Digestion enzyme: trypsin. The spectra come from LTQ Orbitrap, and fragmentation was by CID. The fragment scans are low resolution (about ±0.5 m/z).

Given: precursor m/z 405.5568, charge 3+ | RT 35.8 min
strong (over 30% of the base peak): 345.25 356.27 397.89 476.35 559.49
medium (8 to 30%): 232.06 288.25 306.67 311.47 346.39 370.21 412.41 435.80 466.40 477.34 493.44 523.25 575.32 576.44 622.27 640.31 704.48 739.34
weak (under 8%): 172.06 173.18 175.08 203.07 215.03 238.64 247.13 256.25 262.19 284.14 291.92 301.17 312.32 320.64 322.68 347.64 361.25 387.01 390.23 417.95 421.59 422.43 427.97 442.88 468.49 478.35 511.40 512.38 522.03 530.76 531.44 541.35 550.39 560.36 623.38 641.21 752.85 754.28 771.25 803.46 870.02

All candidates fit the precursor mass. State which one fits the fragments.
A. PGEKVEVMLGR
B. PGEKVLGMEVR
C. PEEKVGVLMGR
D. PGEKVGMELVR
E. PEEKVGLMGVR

A = PGEKVEVMLGR.

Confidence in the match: firm, 99%
Peaks accounted for: y1 175.08 | y2 232.06 | b3 284.14 | y5²⁺ 288.25 | b6²⁺ 320.64 | y3 345.25 | b7²⁺ 370.21 | b4 412.41 | b8²⁺ 435.80 | y8²⁺ 466.40 | y4 476.35 | y4 iso1 477.34 | b5 511.40 | b5 iso1 512.38 | y10²⁺ 559.49 | y5 575.32 | y5 iso1 576.44 | b6-H2O 622.27 | b6 640.31 | b6 iso1 641.21 | y6 704.48 | b7 739.34 | y7 803.46